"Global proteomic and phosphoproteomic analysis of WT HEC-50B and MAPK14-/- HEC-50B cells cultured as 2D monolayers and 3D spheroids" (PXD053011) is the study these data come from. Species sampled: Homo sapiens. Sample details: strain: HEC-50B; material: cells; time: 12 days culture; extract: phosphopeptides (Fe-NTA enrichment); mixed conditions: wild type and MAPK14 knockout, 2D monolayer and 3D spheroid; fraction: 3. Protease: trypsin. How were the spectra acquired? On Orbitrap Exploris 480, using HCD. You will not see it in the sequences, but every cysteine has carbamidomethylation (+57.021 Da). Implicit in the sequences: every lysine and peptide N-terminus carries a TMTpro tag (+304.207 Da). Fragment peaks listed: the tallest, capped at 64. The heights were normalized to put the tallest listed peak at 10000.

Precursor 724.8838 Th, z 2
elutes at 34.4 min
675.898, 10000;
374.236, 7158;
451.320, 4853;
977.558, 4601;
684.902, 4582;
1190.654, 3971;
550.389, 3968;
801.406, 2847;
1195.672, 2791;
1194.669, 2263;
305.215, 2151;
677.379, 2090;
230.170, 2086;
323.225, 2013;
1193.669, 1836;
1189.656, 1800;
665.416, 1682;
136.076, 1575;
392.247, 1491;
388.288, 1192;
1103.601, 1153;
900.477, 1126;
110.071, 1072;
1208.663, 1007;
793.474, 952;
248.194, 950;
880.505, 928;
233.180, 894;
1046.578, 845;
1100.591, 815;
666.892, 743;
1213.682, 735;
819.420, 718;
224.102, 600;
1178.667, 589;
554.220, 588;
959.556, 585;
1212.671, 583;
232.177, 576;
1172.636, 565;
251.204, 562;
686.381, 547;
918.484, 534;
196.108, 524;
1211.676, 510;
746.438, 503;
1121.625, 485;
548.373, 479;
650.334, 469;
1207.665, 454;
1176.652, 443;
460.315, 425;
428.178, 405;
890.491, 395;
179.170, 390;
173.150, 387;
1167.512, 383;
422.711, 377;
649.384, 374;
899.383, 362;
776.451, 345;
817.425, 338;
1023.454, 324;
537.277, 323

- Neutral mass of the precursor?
  Take the m/z, subtract 1.00728, multiply what remains by 2, and you get 1447.753 Da.

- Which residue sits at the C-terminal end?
  Lysine, i.e. K.

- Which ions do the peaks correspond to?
  451.32 → y1
550.39 → y2
665.42 → y3
793.47 → y4
880.51 → y5
977.56 → y6
899.38 → b5
776.45 → y4-17
959.56 → y6-18
686.38 → b4-98
801.41 → b5-98
900.48 → b6-98
675.90 → precursor-98^2+
428.18 → internal-PSQD
305.22 → intact tag

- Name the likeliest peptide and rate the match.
  1. S[+79.9663]PSQDVK (99%)

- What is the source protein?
  Zinc finger MIZ domain-containing protein 1 (ZMIZ1, Q9ULJ6), residues 531 to 537 (shared; other genes: 1).

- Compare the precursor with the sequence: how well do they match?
  The theoretical value, m/z 724.8857, yields a relative error of -2.7 ppm.

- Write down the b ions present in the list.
  b5.

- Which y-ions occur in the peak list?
  y1, y2, y3, y4, y5 and y6.